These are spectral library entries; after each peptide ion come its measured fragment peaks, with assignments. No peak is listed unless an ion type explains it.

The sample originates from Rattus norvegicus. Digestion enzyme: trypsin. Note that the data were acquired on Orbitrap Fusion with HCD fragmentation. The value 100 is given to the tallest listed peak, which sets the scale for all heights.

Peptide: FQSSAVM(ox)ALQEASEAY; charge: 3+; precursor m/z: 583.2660
120.081 | 44 <imm F>;
136.076 | 60 <imm Y>;
182.081 | 100 <y1>;
199.072 | 12 <int. SE-H2O>;
217.082 | 12 <int. SE>;
242.150 | 5 <int. LQ>;
253.119 | 24 <y2>;
258.109 | 15 <int. QE>;
259.108 | 8 <b2-NH3>;
270.109 | 8 <int. EAS-H2O>;
276.134 | 21 <b2>;
288.120 | 8 <int. EAS>;
318.145 | 6 <int. AVM(ox)>;
329.145 | 8 <int. QEA>;
363.165 | 5 <b3>;
521.232 | 6 <b5>;
602.292 | 5 <b6-H2O>;
620.304 | 15 <b6>;
767.338 | 10 <b7>;
1079.523 | 6 <b10>
Assignment confidence: high

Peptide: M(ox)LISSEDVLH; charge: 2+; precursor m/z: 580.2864
110.072 | 22 <imm H>;
156.077 | 48 <y1>;
233.131 | 100 <a2>;
261.128 | 56 <b2>;
269.161 | 27 <y2>;
310.212 | 16 <b3-CH4SO>;
374.212 | 35 <b3>;
699.327 | 16 <y6>;
786.362 | 77 <y7>;
899.447 | 41 <y8>
Assignment confidence: high

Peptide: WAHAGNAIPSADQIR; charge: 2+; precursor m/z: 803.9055
110.071 | 23 <imm H>;
175.119 | 9 <y1>;
181.109 | 3 <int. AH-CO>;
209.103 | 15 <int. AH>;
377.169 | 3 <b3-H2O>;
395.183 | 35 <b3>;
438.225 | 6 <a4>;
466.219 | 17 <b4>;
523.241 | 4 <b5>;
637.288 | 7 <b6>;
660.310 | 9 <b13^2>;
666.339 | 5 <y13-H2O^2>;
666.836 | 7 <y13-NH3^2>;
675.349 | 68 <y13^2>;
680.328 | 4 <a7>;
708.321 | 16 <b7>;
710.868 | 10 <y14^2>;
769.387 | 4 <y7-NH3>;
786.408 | 100 <y7>;
793.411 | 5 <a8>;
794.903 | 10 <prec-H2O^2>;
795.398 | 25 <prec-NH3^2>;
821.404 | 27 <b8>;
899.492 | 19 <y8>;
970.528 | 15 <y9>;
1084.574 | 11 <y10>;
1141.596 | 47 <y11>;
1212.632 | 44 <y12>;
1349.702 | 4 <y13>
Assignment confidence: high

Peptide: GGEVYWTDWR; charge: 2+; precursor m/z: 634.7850
115.050 | 29 <b2>;
136.075 | 53 <imm Y>;
159.091 | 6 <imm W>;
175.119 | 11 <y1>;
187.071 | 5 <int. GE>;
201.124 | 14 <int. EV-CO>;
216.097 | 5 <a3>;
229.119 | 11 <int. EV>;
244.093 | 67 <b3>;
315.167 | 15 <a4>;
343.161 | 13 <b4>;
361.197 | 51 <y2>;
476.224 | 5 <y3>;
577.273 | 33 <y4>;
746.327 | 4 <y5-NH3>;
763.352 | 81 <y5>;
926.414 | 100 <y6>;
1025.476 | 20 <y7>
Assignment confidence: high